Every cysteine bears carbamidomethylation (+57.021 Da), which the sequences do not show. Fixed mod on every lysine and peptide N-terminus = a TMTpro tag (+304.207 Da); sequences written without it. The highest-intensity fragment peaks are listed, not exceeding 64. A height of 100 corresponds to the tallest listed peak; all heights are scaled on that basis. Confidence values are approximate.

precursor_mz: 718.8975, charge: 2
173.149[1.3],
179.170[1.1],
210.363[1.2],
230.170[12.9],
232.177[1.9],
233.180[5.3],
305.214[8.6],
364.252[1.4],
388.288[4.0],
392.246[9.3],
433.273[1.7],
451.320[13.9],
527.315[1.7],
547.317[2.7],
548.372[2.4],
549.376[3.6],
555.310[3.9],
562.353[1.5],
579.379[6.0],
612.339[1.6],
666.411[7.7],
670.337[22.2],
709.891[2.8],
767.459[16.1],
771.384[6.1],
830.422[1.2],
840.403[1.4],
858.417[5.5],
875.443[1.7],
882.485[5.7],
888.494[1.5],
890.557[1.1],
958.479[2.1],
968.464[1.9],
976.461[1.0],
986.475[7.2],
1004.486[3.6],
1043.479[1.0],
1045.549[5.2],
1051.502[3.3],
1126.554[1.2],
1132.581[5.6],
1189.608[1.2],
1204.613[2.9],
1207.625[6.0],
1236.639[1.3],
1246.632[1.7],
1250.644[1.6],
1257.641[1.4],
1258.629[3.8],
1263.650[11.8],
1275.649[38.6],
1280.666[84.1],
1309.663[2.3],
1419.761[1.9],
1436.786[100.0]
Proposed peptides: {"SYDTSQK": "99%"}
PTMs: only the fixed ones
Error: +0.0 ppm
Matched intensity: 51%
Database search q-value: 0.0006
From protein: Epoxide hydrolase (EPHX1, A0A9F2RAI0)
Position in protein: 11-17
Neutral mass: 1435.780 Da
Ions assigned: [(305.214, "tag ion"), (364.252, "a1"), (392.246, "b1"), (451.320, "y1"), (527.315, "a2"), (555.310, "b2"), (562.353, "y2-NH3"), (579.379, "y2"), (666.411, "y3"), (670.337, "b3"), (709.891, "precursor-H2O++"), (767.459, "y4"), (771.384, "b4"), (830.422, "a5"), (840.403, "b5-H2O"), (858.417, "b5"), (882.485, "y5"), (958.479, "a6"), (968.464, "b6-H2O"), (986.475, "b6"), (1045.549, "y6"), (1436.786, "precursor")]

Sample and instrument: Sample origin: Python bivittatus. Cleaved with trypsin. MS instrument: Q Exactive HF-X. These are deconvoluted peaks, so an ion of higher charge, the precursor included, can appear at its 1+ m/z.